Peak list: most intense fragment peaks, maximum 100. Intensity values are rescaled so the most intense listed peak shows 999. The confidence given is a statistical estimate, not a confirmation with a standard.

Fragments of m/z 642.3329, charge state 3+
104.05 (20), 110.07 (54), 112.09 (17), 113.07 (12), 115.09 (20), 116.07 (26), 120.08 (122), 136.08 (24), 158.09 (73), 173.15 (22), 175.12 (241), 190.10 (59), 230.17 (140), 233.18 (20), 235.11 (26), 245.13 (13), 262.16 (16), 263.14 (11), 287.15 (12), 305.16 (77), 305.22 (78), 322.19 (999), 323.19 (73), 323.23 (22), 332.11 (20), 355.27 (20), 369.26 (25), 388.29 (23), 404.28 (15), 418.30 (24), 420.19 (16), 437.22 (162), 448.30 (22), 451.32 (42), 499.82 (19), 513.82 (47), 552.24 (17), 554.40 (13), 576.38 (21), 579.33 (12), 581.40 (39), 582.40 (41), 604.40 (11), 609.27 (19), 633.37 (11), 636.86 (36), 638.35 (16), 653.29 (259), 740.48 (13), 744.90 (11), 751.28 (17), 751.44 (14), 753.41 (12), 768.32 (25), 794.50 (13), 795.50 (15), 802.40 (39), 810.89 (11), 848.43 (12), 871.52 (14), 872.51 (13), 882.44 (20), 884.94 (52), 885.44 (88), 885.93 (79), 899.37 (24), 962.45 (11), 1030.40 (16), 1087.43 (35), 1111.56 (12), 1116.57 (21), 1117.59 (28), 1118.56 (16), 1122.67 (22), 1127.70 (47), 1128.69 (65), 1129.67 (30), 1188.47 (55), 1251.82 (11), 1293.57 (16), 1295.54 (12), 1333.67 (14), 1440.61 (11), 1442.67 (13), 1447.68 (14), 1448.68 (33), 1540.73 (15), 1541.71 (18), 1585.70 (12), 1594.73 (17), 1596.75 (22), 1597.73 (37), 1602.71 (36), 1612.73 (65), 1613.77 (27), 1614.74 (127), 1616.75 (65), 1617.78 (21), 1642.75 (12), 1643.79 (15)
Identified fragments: 175.12 = y(1) +R | 322.19 = y(2) +F | 437.22 = y(3) +D | 552.24 = y(4) +D | 653.29 = y(5) +T | 768.32 = y(6) +D | 899.37 = y(7) +M | 1030.40 = y(8) +M | 1087.43 = y(9) +G | 1188.47 = y(10) +T | 369.26 = b(1)(2+) +[+304.2071]-K[+304.2071] | 448.30 = b(3)(2+) +TG | 513.82 = b(4)(2+) +M | 579.33 = b(5)(2+) +M | 636.86 = b(6)(2+) +D | 744.90 = b(8)(2+) +TD | 802.40 = b(9)(2+) +D | 158.09 = y(1)-NH3 | 305.16 = y(2)-NH3 | 420.19 = y(3)-NH3 | 751.28 = y(6)-NH3 | 332.11 = int. DTD | 104.05 = imm(M) | 112.09 = imm(R-NH3) | 120.08 = imm(F) | 305.22 = tag ion
First choice: [+304.2071]-K[+304.2071]TGMMDTDDFR (99%)
Modified residues: a TMTpro tag on the N-terminus and a TMTpro tag on K1 | Molecular formula: C69[13C]14H135N17[15N]4O26S2 | Calculated mass: 1923.9680 Da | Explained intensity: 54% | Cleavages seen: 10 of 10 | Species: Mus musculus | Neutral mass: 1923.977 Da | Order not fixed by the main ion series: none

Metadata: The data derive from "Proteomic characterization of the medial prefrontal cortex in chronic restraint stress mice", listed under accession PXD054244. Taxon: Mus musculus. The sample: material: medial prefrontal cortex. Digested with trypsin. Spectra were acquired on Orbitrap Fusion Lumos.